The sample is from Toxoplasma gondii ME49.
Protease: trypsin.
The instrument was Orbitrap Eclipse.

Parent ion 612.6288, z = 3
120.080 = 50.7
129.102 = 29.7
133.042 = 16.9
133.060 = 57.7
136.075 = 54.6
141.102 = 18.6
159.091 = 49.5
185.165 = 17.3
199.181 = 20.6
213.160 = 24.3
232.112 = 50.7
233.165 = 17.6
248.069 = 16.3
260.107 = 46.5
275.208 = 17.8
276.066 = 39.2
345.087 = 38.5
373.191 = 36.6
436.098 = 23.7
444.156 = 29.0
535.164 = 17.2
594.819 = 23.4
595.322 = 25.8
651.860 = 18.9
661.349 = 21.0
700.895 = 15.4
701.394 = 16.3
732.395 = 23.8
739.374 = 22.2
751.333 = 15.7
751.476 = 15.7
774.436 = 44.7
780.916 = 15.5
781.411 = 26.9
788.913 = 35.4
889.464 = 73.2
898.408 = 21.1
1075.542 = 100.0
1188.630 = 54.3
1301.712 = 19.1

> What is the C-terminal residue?
Lysine, K.

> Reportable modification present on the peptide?
The answer is yes: carbamidomethylation on C2 and carbamidomethylation on C3.

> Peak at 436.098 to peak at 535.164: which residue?
Observed difference: 99.066. Matching residue: valine (V). Residue mass: 99.068.

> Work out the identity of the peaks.
* 275.208 = y2 +KK
* 661.349 = y5 +QEE
* 774.436 = y6 +L
* 889.464 = y7 +D
* 1075.542 = y8 +W
* 1188.630 = y9 +L
* 594.819 = y9^2
* 1301.712 = y10 +I
* 700.895 = y11^2 +V
* 780.916 = y12^2 +C(+57.02)
* 276.066 = b2 +DC(+57.02)
* 436.098 = b3 +C(+57.02)
* 535.164 = b4 +V
* 129.102 = y1-18
* 248.069 = a2
* 185.165 = internal VI-28
* 213.160 = internal VI
* 232.112 = internal C(+57.02)V-28
* 260.107 = internal C(+57.02)V
* 373.191 = internal C(+57.02)VI
* 133.042 = immonium C(cam)
* 159.091 = immonium W
* 595.322 = y9^2 M+1
* 701.394 = y11^2 M+1

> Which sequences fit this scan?
DC(+57.02)C(+57.02)VILWDLQEEKK (very strong, 99%)

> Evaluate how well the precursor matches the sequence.
Error +2.8 ppm vs. calculated m/z 612.6271.